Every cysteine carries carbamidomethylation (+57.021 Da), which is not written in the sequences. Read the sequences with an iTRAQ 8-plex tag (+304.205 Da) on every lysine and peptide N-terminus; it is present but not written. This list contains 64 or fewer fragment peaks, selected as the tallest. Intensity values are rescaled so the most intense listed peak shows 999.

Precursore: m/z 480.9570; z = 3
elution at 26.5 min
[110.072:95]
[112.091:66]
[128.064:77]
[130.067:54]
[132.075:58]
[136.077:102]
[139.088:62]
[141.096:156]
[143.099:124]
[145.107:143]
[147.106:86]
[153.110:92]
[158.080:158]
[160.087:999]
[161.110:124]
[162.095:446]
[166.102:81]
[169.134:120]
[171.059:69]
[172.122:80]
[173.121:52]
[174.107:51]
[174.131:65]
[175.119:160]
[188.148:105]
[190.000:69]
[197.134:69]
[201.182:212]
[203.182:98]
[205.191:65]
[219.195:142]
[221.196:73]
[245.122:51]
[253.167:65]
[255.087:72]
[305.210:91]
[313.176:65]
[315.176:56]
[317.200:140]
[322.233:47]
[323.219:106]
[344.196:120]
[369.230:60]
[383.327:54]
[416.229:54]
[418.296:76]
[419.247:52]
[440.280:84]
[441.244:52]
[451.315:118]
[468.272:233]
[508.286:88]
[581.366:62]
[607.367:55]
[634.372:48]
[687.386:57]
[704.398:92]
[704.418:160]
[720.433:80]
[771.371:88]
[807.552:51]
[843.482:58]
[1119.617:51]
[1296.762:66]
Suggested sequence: YIRPVFVSR (prob. 0.99)
Mods: only the fixed ones | Chemical formula: C61[13C]7H109N18[15N]O15 | Calculated monoisotopic mass: 1439.8556 Da | Precursor mass error: -4.4 ppm | Matched intensity: 21% | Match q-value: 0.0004 | Neutral mass: 1439.849 Da | Residues the ladder does not order: F6-S8
Marked peaks: y1 = 175.119, y4 = 508.286, y5 = 607.367, y6 = 704.418, b1 = 468.272, b2 = 581.366, b3 2+ = 369.230, y2-NH3 = 245.122, y3-NH3 = 344.196, y6-NH3 = 687.386, y7-NH3 = 843.482, b3-NH3 = 720.433, a1 = 440.280, imm. Y = 136.077, tag ion = 305.210

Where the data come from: Derived from Mus musculus. Experimental condition: material: cultured fibroblast cells; time: 24 h treatment; medium: DMEM with 10% fetal bovine serum; mixed in run: normal NIH-3T3 and Ras-transformed NIH-3T3 cells treated with vehicle (DMSO), geldanamycin, PU-H71 or pochoxime A. Enzyme used for proteolysis: trypsin. MS/MS acquired on TripleTOF 5600.